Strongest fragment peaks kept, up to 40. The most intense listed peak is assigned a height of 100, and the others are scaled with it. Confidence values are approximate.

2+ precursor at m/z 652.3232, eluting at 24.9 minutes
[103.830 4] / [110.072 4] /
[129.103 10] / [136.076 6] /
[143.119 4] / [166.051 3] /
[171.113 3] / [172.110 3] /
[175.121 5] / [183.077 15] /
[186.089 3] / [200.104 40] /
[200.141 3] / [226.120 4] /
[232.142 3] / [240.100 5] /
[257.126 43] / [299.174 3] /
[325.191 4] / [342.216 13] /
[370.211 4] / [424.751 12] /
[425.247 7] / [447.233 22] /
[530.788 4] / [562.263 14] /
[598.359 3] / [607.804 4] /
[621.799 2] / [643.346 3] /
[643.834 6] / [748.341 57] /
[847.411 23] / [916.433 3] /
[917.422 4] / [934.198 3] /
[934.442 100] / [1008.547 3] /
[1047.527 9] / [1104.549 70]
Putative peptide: AQGISVWDSQGR, 90%
Mods: none
Theoretical neutral mass: 1302.6317 Da
Explained intensity: 85%
Cleavages seen: 9 of 11
Measured neutral mass: 1302.632 Da
Order not fixed by the main ion series: A1-Q2, S9-Q10
Annotated peaks: int(GI-CO) = 143.119, int(GI) = 171.113, a2+ = 172.110, y1+ = 175.121, b2-NH3+ = 183.077, int(QG) = 186.089, b2+ = 200.104, y2+ = 232.142, b3-NH3+ = 240.100, b3+ = 257.126, int(QGI) = 299.174, a4+ = 342.216, b4+ = 370.211, y4+ = 447.233, y5+ = 562.263, y11-H2O++ = 607.804, y6+ = 748.341, y7+ = 847.411, y8-H2O+ = 916.433, y8-NH3+ = 917.422, y8+ = 934.442, y9+ = 1047.527, y10+ = 1104.549

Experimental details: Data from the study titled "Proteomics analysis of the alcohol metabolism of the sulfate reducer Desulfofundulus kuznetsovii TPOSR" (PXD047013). Origin (species): Desulfofundulus sp. TPOSR. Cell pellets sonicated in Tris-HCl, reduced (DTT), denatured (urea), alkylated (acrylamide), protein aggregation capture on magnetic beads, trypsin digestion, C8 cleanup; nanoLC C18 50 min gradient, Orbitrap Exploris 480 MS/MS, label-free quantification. Protease for the digest: trypsin. MS/MS on Orbitrap Exploris 480, fragmentation by HCD.